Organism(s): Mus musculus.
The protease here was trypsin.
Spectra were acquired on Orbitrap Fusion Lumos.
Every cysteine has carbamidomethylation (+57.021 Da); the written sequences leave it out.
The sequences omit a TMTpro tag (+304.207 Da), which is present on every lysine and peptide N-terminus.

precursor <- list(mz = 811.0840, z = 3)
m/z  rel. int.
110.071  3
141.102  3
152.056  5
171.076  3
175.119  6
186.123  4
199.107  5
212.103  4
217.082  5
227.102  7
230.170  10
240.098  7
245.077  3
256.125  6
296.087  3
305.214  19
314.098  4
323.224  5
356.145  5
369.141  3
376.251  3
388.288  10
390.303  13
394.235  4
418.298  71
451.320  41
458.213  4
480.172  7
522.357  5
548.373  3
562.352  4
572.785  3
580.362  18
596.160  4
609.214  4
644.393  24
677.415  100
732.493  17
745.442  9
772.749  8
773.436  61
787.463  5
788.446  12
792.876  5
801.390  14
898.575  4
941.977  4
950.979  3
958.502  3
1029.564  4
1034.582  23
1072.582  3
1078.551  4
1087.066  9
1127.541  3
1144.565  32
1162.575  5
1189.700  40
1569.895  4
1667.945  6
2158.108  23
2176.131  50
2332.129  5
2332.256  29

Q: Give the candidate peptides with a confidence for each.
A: AQNS[+79.9663]RDADWRDPLAK
Confidence in the match: 0.99

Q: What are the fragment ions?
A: intact tag 305.214, b(1) 376.251, y(1) 451.320, DWR internal 458.213, y(2) 522.357, b(8)-H3PO4^2+ 572.785, y(4) 732.493, b(11)-H3PO4^2+ 801.390, b(14)-H3PO4^2+ 941.977, b(6)-H3PO4 958.502, b(8)-H3PO4 1144.565, y(7) 1189.700

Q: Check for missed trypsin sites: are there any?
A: 2, after R5 and R10.

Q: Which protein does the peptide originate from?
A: Pre-mRNA-splicing factor CWC22 homolog (Cwc22, Q8C5N3), residues 773 to 787.